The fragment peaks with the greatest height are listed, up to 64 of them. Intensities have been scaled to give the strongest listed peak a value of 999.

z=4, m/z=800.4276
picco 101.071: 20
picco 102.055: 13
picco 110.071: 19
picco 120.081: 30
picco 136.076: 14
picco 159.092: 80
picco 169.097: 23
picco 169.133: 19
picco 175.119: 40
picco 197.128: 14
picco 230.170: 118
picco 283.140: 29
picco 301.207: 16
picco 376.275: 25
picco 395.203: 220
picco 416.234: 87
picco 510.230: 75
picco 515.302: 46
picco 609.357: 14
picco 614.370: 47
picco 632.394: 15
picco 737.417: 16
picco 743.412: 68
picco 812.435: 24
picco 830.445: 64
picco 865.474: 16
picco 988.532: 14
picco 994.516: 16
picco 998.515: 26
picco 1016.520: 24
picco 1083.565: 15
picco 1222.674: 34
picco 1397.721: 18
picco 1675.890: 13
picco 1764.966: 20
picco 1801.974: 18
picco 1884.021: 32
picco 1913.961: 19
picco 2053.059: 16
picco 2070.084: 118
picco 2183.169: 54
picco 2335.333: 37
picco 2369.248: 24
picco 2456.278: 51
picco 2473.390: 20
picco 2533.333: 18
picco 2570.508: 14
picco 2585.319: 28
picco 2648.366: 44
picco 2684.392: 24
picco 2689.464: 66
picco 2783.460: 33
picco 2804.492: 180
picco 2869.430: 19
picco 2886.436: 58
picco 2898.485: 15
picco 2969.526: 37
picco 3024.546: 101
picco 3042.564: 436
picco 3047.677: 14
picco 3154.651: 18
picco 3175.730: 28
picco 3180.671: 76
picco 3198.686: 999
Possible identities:
* [+229.1629]-ADVVESWIGEK[+229.1629]ENSLK[+229.1629]TDDYGR (confidence 0.99)
Mods: a TMT 6/10/11-plex tag on the N-terminus, a TMT 6/10/11-plex tag on K11 and a TMT 6/10/11-plex tag on K16 | Calculated mass: 3197.6813 Da | Mass error: -0.0 ppm | Bonds covered: 15 of 21 | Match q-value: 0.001 | Protein match: Spectrin alpha chain, non-erythrocytic 1 (SPTAN1, Q13813) | Protein positions: 1985-2006 | Measured neutral mass: 3197.681 Da
Fragment annotation:
3198.686 → parent
395.203 → y(3)
2804.492 → b(19)
230.170 → intact tag
2070.084 → y(14)
416.234 → b(2)
159.092 → immonium W
510.230 → y(4)
743.412 → b(5)
2689.464 → b(18)
830.445 → b(6)
2183.169 → y(15)
2456.278 → y(17)
614.370 → b(4)
515.302 → b(3)
175.119 → y(1)
2783.460 → y(20)
1884.021 → y(12)
2585.319 → y(18)
998.515 → b(7)-18
1016.520 → b(7)
2369.248 → y(16)
812.435 → b(6)-18
2684.392 → y(19)
2473.390 → b(16)
1801.974 → b(12)
1397.721 → y(10)
301.207 → b(1)
2053.059 → y(14)-17
1083.565 → y(7)
2898.485 → y(21)
136.076 → immonium Y
988.532 → a(7)
102.055 → immonium E

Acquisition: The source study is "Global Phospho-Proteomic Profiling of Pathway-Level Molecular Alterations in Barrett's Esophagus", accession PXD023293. The specimen is from Homo sapiens. Digestion of the proteins employed trypsin. The instrument used was Q Exactive HF-X. Charge deconvolution was applied to those fragments whose charge was readable.